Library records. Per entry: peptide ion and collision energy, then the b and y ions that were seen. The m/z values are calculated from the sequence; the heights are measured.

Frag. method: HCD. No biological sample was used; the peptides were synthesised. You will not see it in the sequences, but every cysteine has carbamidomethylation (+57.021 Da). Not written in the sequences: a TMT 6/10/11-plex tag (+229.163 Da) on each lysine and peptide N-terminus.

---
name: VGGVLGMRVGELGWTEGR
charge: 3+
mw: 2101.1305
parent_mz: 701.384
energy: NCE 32
peak_mz: [175.119, 232.140, 329.239, 361.183, 386.260, 443.282, 462.231, 500.302, 542.350, 549.836, 630.328, 642.868, 648.310, 655.434, 699.410, 705.331, 712.456, 724.359, 727.921, 780.901, 818.416, 820.961, 843.496, 871.485, 887.457, 936.006, 964.517, 1004.480, 1103.548]
int: [260, 999, 290, 40, 40, 40, 70, 300, 190, 60, 30, 480, 70, 190, 140, 240, 180, 40, 220, 70, 230, 150, 60, 160, 370, 589, 130, 190, 120]
assignment: ["y(1)", "y(2)", "b(1)", "y(3)", "b(2)", "b(3)", "y(4)", "b(8)^2", "b(4)", "b(9)^2", "y(11)^2", "b(11)^2", "y(5)", "b(5)", "b(12)^2", "y(6)", "b(6)", "y(13)^2", "b(13)^2", "y(14)^2", "y(7)", "b(14)^2", "b(7)", "b(15)^2", "y(17)^2", "b(16)^2", "b(17)^2", "y(9)", "y(10)"]

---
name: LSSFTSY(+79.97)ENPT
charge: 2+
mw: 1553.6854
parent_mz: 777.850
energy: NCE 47
peak_mz: [217.118, 343.254, 430.286, 517.318, 664.387, 765.434, 852.466]
int: [999, 350, 340, 480, 260, 190, 90]
assignment: ["y(2)", "b(1)", "b(2)", "b(3)", "b(4)", "b(5)", "b(6)"]

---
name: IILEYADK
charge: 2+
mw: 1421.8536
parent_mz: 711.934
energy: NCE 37
peak_mz: [343.254, 376.276, 456.338, 491.303, 562.340, 569.422, 698.465, 725.403, 854.446, 861.528, 932.565, 967.530, 1047.592, 1080.614]
int: [969, 999, 669, 220, 310, 370, 559, 400, 320, 220, 110, 400, 260, 420]
assignment: ["b(1)", "y(1)", "b(2)", "y(2)", "y(3)", "b(3)", "b(4)", "y(4)", "y(5)", "b(5)", "b(6)", "y(6)", "b(7)", "y(7)"]

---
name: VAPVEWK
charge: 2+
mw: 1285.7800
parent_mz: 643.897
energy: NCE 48
peak_mz: [329.239, 376.276, 400.276, 497.328, 562.355, 596.397, 691.398, 725.440, 790.466, 887.519]
int: [999, 679, 549, 70, 370, 80, 170, 60, 60, 90]
assignment: ["b(1)", "y(1)", "b(2)", "b(3)", "y(2)", "b(4)", "y(3)", "b(5)", "y(4)", "y(5)"]

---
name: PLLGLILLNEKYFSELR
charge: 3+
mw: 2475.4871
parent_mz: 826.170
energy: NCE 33
peak_mz: [175.119, 288.203, 327.223, 417.246, 440.307, 504.278, 553.391, 586.337, 610.413, 650.859, 651.346, 707.880, 723.497, 764.422, 814.409, 820.964, 832.050, 836.581, 877.506, 913.581, 934.048, 949.665, 962.559, 987.116, 1019.101, 1030.632, 1062.749, 1075.643, 1095.153, 1151.695, 1171.667, 1176.792, 1300.710, 1305.834, 1414.753, 1527.837, 1640.921, 1754.005, 1924.110]
int: [539, 999, 30, 40, 519, 100, 440, 250, 340, 70, 150, 120, 549, 140, 130, 110, 180, 430, 120, 110, 60, 240, 360, 80, 210, 70, 70, 70, 290, 160, 70, 30, 50, 40, 160, 110, 110, 60, 50]
assignment: ["y(1)", "y(2)", "b(1)", "y(3)", "b(2)", "y(4)", "b(3)", "y(7)^2", "b(4)", "y(8)^2", "y(5)", "y(9)^2", "b(5)", "y(10)^2", "y(6)", "y(11)^2", "b(11)^2", "b(6)", "y(12)^2", "b(12)^2", "y(13)^2", "b(7)", "y(14)^2", "b(13)^2", "y(15)^2", "b(14)^2", "b(8)", "y(16)^2", "b(15)^2", "b(16)^2", "y(7)", "b(9)", "y(8)", "b(10)", "y(9)", "y(10)", "y(11)", "y(12)", "y(14)"]